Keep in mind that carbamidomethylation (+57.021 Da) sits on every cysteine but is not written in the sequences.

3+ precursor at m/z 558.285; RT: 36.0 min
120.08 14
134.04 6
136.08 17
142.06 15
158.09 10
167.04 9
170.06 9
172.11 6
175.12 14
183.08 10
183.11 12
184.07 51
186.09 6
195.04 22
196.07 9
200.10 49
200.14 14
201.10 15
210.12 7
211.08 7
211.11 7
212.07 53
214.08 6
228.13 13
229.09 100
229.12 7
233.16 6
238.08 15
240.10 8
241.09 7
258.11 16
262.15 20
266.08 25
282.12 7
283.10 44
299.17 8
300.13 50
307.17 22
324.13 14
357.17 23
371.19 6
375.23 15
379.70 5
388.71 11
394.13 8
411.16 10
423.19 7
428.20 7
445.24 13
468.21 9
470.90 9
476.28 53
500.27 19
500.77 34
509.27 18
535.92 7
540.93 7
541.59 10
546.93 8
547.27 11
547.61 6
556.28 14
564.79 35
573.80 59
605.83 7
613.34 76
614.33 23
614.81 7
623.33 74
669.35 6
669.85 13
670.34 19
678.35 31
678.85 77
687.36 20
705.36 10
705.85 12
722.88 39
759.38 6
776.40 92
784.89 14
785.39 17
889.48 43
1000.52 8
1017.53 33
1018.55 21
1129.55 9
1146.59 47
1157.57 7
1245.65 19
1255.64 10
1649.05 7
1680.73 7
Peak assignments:
- 175.12: y1 +R
- 262.15: y2 +S
- 375.23: y3 +I
- 476.28: y4 +T
- 613.34: y5 +H
- 307.17: y5^2
- 776.40: y6 +Y
- 388.71: y6^2
- 889.48: y7 +L
- 445.24: y7^2
- 509.27: y8^2 +Q
- 1146.59: y9 +E
- 573.80: y9^2
- 1245.65: y10 +V
- 623.33: y10^2
- 687.36: y11^2 +Q
- 722.88: y12^2 +A
- 229.09: b2 +NN
- 300.13: b3 +A
- 158.09: y1-17
- 379.70: y6-18^2
- 1000.52: y8-17
- 500.27: y8-18^2
- 500.77: y8-17^2
- 1129.55: y9-17
- 564.79: y9-18^2
- 614.81: y10-17^2
- 678.35: y11-18^2
- 678.85: y11-17^2
- 211.08: b2-18
- 212.07: b2-17
- 282.12: b3-18
- 283.10: b3-17
- 411.16: b4-17
- 201.10: a2
- 172.11: internal AQ-28
- 186.09: internal NA
- 200.10: internal AQ
- 200.14: internal QV-28
- 211.11: internal VE-18
- 228.13: internal QV
- 229.12: internal VE
- 240.10: internal EQ-18
- 258.11: internal EQ
- 299.17: internal AQV
- 371.19: internal EQL
- 136.08: immonium Y
Top candidate: NNAQVEQLYHTISR - secure, 99%
Explained intensity: 70%
Cleavages seen: 12 of 13
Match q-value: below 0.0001
From protein: Eukaryotic translation initiation factor 3 subunit A (egl-45, P34339)
Observed mass: 1671.833 Da

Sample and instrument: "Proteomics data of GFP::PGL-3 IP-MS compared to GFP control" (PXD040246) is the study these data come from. Sample species: Caenorhabditis elegans. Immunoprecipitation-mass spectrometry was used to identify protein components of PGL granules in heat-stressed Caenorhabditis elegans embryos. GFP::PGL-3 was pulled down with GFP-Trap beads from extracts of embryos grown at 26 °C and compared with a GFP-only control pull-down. Digestion enzyme: trypsin. Fragment spectra were generated by HCD and measured on Orbitrap Exploris 480.